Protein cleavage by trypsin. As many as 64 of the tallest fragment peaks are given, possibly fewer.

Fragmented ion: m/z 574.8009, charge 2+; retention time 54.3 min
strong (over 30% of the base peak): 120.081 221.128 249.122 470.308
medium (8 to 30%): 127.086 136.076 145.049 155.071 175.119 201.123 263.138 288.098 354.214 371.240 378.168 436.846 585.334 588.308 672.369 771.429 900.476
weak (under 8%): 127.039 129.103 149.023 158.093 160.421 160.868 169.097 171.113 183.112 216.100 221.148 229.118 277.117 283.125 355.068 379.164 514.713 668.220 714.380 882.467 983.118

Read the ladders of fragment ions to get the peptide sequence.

Precursor m/z 574.8009, charge 2+, neutral mass 1147.587 Da.

Reading the y ions from the C-terminus, with water plus a proton (19.018) as the start:
y1 175.119: +156.101 = R
y3 371.240: +196.121 = possibly P + V
y4 470.308: +99.068 = V
y5 585.334: +115.026 = D
y6 672.369: +87.035 = S
y7 771.429: +99.060 = V
y8 900.476: +129.047 = E
Final y -> MH+: 248.12 = possibly F + T

From a start of one proton (1.007), the b ions read from the N-terminal end:
b2 249.122: +248.115 = possibly F + T
b3 378.168: +129.046 = E

These steps get as far as <gap 248.115>EVSDV<gap 196.121>R, leaving the gaps open.

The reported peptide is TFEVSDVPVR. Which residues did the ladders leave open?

248.115: TF, 248.116 by calculation
196.121: PV, 196.121 by calculation
The whole peptide comes to 1147.587 Da, against 1147.587 measured.

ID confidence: 99%
Fragment matches: 175.119 y(1); 371.240 y(3); 470.308 y(4); 585.334 y(5); 672.369 y(6); 771.429 y(7); 900.476 y(8); 249.122 b(2); 378.168 b(3); 158.093 y(1)-NH3; 354.214 y(3)-NH3; 882.467 y(8)-H2O; 221.128 a(2); 201.123 EV-CO internal; 229.118 EV internal; 277.117 FE internal; 120.081 F immonium